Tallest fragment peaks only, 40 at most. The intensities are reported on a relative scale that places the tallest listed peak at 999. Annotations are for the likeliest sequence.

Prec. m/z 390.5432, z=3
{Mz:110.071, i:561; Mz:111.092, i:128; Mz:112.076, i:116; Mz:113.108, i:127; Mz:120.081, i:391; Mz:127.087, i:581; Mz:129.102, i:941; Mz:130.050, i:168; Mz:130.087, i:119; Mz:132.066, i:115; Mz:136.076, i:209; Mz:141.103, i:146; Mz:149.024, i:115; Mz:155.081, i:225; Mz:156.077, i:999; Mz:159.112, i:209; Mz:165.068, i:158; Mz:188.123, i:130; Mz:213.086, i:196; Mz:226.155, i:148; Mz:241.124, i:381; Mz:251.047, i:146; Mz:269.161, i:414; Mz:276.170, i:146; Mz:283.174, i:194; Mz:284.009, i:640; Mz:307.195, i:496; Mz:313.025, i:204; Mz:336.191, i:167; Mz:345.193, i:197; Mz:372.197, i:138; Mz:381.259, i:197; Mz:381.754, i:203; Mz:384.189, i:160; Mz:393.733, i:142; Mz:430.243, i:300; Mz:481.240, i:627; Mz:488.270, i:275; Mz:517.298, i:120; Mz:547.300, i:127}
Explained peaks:
156.08,y1 +H
269.16,y2 +L
384.19,y3 +D
481.24,y4 +P
241.12,y4++
155.08,b2 +GP
283.17,b3 +K
430.24,b4 +F
345.19,b6++ +KM
336.19,b6-H2O++
127.09,a2
213.09,int(PD)
226.16,int(PK)
276.17,int(KF)
110.07,H immonium
120.08,F immonium
First choice: GPKFKMPDLH
Certainty: 99%
Elemental formula: C54H84N14O13S
Calculated mass: 1168.6063 Da
Precursor error: +1.3 ppm
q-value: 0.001
From protein: Neuroblast differentiation-associated protein AHNAK (AHNAK, Q09666)
Organism: Homo sapiens
Measured neutral mass: 1168.608 Da
Order not shown by the fragments: G1-P2, K5-M6

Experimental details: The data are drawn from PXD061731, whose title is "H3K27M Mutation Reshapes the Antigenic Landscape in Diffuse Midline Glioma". Biological source: Homo sapiens. The study asks how the H3K27M histone mutation shapes HLA class I peptide presentation in paediatric diffuse midline glioma. Patient-derived H3K27M-mutant cell lines and isogenic lines with the mutant allele knocked out were profiled by immunopeptidomics, basal and after IFN-gamma stimulation. This subset holds the untreated BT245 parental and knockout samples, each as two acetonitrile fraction pools. Recorded for this sample: strain: BT245; material: cells; genotype: H3K27M knockout (mutant H3F3A allele disrupted); health: diffuse midline glioma, H3K27-altered; treatment: untreated; medium: tumour stem medium; extract: HLA class I immunoprecipitation (W6/32). Protease: none. Run on Orbitrap Exploris 480, fragmented with HCD.